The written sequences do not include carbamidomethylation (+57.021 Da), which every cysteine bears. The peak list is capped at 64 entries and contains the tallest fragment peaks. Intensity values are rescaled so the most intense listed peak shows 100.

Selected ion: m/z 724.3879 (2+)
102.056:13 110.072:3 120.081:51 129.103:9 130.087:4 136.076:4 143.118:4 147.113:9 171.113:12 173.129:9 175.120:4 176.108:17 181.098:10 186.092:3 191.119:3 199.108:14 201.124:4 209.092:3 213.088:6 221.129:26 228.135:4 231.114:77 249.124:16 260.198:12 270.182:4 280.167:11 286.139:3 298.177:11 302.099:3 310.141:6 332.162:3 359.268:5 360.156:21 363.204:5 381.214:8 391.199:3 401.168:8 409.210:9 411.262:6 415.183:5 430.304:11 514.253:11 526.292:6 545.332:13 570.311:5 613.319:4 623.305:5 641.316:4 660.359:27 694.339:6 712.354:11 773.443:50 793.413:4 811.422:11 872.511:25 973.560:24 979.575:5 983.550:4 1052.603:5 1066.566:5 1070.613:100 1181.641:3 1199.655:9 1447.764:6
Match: FTEPTVIDDAVLK [firm, 99%]
PTMs: none
Formula: C66H106N14O22
Calculated mass: 1446.7606 Da
Mass error: +0.4 ppm
Cleavages seen: 11 of 12
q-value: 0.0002
Protein match: Acetate kinase (ackA, A0ABY3Z043)
Location: 104-116
Ion assignments: 1070.613 [y10] | 231.114 [b2-H2O] | 120.081 [immonium F] | 773.443 [y7] | 660.359 [y6] | 221.129 [a2] | 872.511 [y8] | 973.560 [y9] | 360.156 [b3-H2O] | 249.124 [b2] | 199.108 [internal PT] | 545.332 [y5] | 102.056 [immonium E] | 260.198 [y2] | 171.113 [internal AV] | 280.167 [internal PTV-H2O] | 430.304 [y4] | 298.177 [internal PTV] | 181.098 [internal PT-H2O] | 173.129 [internal TV-CO] | 147.113 [y1] | 129.103 [y1-H2O] | 1199.655 [y11] | 401.168 [internal DDAV] | 1447.764 [prec] | 526.292 [internal PTVID] | 411.262 [internal PTVI] | 415.183 [internal IDDA] | 1052.603 [y10-H2O] | 359.268 [y3] | 641.316 [internal PTVIDD] | 130.087 [y1-NH3] | 143.118 [internal AV-CO] | 201.124 [internal TV] | 1181.641 [y11-H2O] | 302.099 [internal DDA] | 286.139 [internal DAV]

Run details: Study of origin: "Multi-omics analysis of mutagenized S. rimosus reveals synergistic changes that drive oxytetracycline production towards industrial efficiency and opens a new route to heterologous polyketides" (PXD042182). Material from Streptomyces rimosus subsp. rimosus was analysed. The sample was digested using trypsin. Data were collected on Q Exactive HF. These are deconvoluted peaks, so an ion of higher charge, the precursor included, can appear at its 1+ m/z.